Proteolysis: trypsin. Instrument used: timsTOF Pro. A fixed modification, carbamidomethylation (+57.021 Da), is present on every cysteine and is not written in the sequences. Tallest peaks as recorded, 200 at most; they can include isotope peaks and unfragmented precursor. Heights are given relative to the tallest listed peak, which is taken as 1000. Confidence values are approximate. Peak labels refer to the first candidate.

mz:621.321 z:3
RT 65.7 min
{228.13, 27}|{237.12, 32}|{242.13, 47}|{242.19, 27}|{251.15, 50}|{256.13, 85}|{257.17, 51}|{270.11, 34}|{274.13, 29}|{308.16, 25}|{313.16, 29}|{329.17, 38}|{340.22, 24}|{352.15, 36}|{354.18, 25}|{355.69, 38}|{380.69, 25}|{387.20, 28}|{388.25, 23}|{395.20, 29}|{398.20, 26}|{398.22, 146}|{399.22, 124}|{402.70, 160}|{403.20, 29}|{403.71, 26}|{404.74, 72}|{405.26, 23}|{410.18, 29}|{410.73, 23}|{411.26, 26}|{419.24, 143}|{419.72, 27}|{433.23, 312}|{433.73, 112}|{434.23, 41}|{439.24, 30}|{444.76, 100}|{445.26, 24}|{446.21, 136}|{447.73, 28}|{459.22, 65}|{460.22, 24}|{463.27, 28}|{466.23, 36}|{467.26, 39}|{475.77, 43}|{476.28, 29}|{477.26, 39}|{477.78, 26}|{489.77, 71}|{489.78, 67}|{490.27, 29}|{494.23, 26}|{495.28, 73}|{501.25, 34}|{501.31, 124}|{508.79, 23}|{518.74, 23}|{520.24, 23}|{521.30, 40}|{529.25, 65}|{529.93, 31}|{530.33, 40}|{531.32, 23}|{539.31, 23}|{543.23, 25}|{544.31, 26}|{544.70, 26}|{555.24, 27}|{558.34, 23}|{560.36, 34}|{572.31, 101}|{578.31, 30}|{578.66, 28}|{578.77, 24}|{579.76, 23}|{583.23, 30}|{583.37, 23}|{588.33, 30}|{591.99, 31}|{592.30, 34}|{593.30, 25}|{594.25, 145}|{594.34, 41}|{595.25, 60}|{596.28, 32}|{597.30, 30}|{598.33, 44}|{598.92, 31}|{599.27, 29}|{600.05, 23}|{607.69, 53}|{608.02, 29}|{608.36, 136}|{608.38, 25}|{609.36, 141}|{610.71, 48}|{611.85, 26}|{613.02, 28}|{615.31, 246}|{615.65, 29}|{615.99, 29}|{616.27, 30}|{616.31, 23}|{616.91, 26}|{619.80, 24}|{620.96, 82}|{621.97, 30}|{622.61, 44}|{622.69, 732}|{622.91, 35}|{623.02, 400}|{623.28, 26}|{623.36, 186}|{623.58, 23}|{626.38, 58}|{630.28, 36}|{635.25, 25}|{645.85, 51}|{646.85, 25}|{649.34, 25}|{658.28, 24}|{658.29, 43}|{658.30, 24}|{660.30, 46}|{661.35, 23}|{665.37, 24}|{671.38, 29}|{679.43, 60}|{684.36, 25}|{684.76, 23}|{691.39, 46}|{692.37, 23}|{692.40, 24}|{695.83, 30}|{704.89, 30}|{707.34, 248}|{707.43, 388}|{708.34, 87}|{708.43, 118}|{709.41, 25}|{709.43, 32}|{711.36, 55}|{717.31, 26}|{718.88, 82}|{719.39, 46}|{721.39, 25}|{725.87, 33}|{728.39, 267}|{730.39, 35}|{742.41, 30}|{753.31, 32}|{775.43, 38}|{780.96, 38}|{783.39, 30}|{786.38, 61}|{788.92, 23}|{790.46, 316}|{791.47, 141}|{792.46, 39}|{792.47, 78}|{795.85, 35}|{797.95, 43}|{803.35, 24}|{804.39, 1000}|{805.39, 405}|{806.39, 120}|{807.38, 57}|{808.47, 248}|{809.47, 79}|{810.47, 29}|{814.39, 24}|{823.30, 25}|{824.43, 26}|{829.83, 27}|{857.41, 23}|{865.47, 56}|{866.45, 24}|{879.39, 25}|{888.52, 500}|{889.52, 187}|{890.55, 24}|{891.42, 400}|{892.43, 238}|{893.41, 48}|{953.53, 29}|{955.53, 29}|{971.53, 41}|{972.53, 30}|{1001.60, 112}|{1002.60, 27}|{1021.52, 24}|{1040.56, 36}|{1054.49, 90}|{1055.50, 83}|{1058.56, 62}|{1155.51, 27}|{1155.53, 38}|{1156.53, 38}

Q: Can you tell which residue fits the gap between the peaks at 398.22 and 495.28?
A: gap=97.06; residue=proline (P); residue mass=97.05

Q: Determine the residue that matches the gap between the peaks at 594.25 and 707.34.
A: A difference of 113.09 is observed; it matches leucine or isoleucine (L/I), residue mass 113.08.

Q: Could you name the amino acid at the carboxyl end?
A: Lysine, K.

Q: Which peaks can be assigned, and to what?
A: b2 251.15, internal-TYS 352.15, y6(2+) 354.18, b3 398.22, y7(2+) 402.70, y7(2+)+i 403.20, b7(2+) 404.74, y4 434.23, y8(2+) 446.21, b4-H2O 477.26, b4 495.28, y9-H2O(2+) 518.74, internal-PICSA 529.25, b10(2+) 578.31, y5 594.25, y5+i 595.25, b5 608.36, precursor-H2O(3+) 615.31, precursor-H2O(3+)+i 615.65, precursor-H2O(3+)+2i 615.99, internal-PICSAE 658.29, internal-PLVTYS 661.35, a6 679.43, y6 707.34, b6 707.43, y6+i 708.34, b6+i 708.43, b6+2i 709.43, y7-H2O 786.38, b7-H2O 790.46, b7-H2O+i 791.47, b7-H2O+2i 792.47, y7 804.39, y7+i 805.39, y7+2i 806.39, b7 808.47, b7+i 809.47, b7+2i 810.47, y8 891.42, y8+i 892.43, b8-H2O 953.53, b8 971.53, b8+i 972.53, b9-H2O 1040.56, y9 1054.49, y9+i 1055.50, b9 1058.56, y10 1155.53, y10+i 1156.53

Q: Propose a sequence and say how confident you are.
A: IHFPLVTYSPICSAEK
Estimated confidence: confident, 99%
Close rivals: -

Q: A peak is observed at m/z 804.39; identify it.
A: That's y7 at m/z 804.39, in other words the last 7 residues (PICSAEK), charge 1+.

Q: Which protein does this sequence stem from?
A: Tubulin alpha chain (EDS130_LOCUS2870, A0A813Q593, Adineta ricciae), residues 273 to 288 (shared; other genes: 1).

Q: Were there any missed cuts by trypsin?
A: Zero.

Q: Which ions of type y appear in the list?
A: y4, y5, y6, y7, y8, y9 and y10.